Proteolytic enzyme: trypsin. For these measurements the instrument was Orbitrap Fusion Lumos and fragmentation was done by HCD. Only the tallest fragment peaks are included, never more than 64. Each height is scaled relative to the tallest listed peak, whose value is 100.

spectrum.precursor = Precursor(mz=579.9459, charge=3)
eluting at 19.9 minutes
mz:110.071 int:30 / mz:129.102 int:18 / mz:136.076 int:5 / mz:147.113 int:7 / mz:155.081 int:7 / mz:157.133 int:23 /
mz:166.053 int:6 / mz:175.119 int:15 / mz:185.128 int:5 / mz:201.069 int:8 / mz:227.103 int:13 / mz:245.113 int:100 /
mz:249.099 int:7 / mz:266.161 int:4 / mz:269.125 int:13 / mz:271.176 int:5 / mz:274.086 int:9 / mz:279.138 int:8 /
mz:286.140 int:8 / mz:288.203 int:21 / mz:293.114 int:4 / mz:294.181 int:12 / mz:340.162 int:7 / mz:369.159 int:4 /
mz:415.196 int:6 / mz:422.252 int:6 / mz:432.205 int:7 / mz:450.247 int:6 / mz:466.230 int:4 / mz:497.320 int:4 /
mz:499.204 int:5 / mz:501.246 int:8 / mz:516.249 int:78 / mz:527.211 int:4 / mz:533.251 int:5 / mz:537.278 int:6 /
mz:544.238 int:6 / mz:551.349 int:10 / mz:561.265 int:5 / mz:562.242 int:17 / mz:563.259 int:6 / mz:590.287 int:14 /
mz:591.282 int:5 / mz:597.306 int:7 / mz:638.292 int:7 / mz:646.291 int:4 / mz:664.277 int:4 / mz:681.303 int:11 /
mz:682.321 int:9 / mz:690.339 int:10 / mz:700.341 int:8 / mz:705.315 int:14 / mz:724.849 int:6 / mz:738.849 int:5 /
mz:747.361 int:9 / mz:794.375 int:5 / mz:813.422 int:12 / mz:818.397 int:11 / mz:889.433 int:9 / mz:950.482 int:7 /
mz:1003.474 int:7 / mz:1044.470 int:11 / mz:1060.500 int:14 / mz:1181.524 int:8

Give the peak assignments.
245.113: y2, 185.128: b2, 450.247: b4, 537.278: b5, 700.341: b6, 813.422: b7, 950.482: b8, 597.306: b10^2, 690.339: b12^2, 747.361: b13^2, 227.103: y2-H2O, 527.211: y5-H2O, 738.849: b13-NH3^2, 157.133: a2, 422.252: a4, 269.125: int(GNP), 501.246: int(HSYL), 110.071: H immonium, 136.076: Y immonium

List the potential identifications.
1) ALQHSYLHKDEGNPE | 99%

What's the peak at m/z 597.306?
The peak at m/z 597.306 is the ion b10^2, which here means the first 10 residues (ALQHSYLHKD), charge 2+.

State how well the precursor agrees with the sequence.
Calculation gives m/z 579.9445, hence an error of +2.3 ppm.